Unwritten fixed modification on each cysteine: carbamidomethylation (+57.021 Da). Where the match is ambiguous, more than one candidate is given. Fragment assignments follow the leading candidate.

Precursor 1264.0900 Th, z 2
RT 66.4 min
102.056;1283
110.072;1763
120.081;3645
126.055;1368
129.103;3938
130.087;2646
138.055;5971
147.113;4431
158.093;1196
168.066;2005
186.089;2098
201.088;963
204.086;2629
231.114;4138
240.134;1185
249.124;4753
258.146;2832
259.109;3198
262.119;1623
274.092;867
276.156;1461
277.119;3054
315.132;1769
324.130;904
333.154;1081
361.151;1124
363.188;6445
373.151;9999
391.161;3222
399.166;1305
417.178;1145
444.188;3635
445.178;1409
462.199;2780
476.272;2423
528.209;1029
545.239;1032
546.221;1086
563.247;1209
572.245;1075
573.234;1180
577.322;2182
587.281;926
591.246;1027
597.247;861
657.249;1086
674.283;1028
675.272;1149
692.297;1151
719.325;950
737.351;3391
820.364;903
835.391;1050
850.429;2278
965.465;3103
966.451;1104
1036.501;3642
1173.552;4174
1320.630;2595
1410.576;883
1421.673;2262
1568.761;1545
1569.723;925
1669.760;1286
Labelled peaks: internal EFN-H2O = 373.151, y3 = 363.188, y1 = 147.113, y10 = 1173.552, y1-H2O = 129.103, immonium F = 120.081, y9 = 1036.501, y6 = 737.351, internal EFN = 391.161, y8 = 965.465, y2-H2O = 258.146, internal EFNA = 462.199, y1-NH3 = 130.087, y11 = 1320.630, y4 = 476.272, y7 = 850.429, y12 = 1421.673, y5 = 577.322, internal NAE = 315.132, immonium H = 110.072, y13 = 1568.761, y2 = 276.156, immonium E = 102.056, internal FNA = 333.154, y14++ = 835.391, y10++ = 587.281, internal HAD = 324.130
Candidate peptides:
1. (ac)-PKEFNAETFTFHADICTLSEK (0.99)
Chemical formula: C113H167N27O37S; Theoretical neutral mass: 2526.1737 Da; Matched intensity: 55%; Neutral mass: 2526.165 Da; Order taken from the database: P1-E7

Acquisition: Sample source (organism): Homo sapiens. Conditions of this sample: material: PBMC culture supernatant; treatment: inflammatory stimulation plus dexamethasone; method: Q Exactive LC-MS/MS. Tandem mass spectra were obtained by HCD.